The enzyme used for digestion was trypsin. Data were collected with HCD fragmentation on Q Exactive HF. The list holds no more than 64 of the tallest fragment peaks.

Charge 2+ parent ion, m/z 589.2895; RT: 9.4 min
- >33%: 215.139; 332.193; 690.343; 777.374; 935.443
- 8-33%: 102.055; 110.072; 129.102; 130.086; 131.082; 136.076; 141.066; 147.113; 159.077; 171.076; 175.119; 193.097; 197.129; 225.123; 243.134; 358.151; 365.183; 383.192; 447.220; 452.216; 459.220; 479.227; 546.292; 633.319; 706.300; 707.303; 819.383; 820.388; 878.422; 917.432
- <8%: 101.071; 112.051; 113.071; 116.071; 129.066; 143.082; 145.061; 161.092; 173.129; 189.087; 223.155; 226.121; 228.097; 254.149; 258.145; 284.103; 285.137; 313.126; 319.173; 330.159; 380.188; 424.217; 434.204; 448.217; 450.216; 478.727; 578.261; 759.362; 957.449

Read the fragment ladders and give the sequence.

The precursor at m/z 589.2895 with charge 2+ has a neutral mass of 1176.564 Da.

y ladder (C-terminus first), start = water + proton (19.018):
y1 147.113: +128.095 = K
y3 332.193: +185.080 = a gap that could be A + N, or G + Q
y4 447.220: +115.027 = D
y5 546.292: +99.072 = V
y6 633.319: +87.027 = S
y7 690.343: +57.024 = G
y8 777.374: +87.031 = S
y9 878.422: +101.048 = T
y10 935.443: +57.021 = G
MH+ exceeds the last y ion by 242.13, corresponding to a gap that could be E + L/I, or K + N

Sequence with mass gaps: <gap 242.13>GTSGSVD<gap 185.080>K.

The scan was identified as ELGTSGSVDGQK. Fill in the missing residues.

- EL: calculated 242.127, observed 242.13
- GQ: calculated 185.080, observed 185.080
Total: 1176.562 Da calculated, 1176.564 Da from the precursor.

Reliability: 0.99
Explained peaks: 147.113 (y1), 332.193 (y3), 447.220 (y4), 546.292 (y5), 633.319 (y6), 690.343 (y7), 777.374 (y8), 878.422 (y9), 935.443 (y10), 243.134 (b2), 129.102 (y1-18), 130.086 (y1-17), 258.145 (y2-17), 759.362 (y8-18), 380.188 (y8-18^2), 917.432 (y10-18), 459.220 (y10-18^2), 225.123 (b2-18), 383.192 (b4-18), 102.055 (a1), 215.139 (a2), 131.082 (int. GT-28), 141.066 (int. GT-18), 145.061 (int. SG), 159.077 (int. GT), 161.092 (int. TS-28), 171.076 (int. TS-18), 189.087 (int. TS), 101.071 (imm(Q))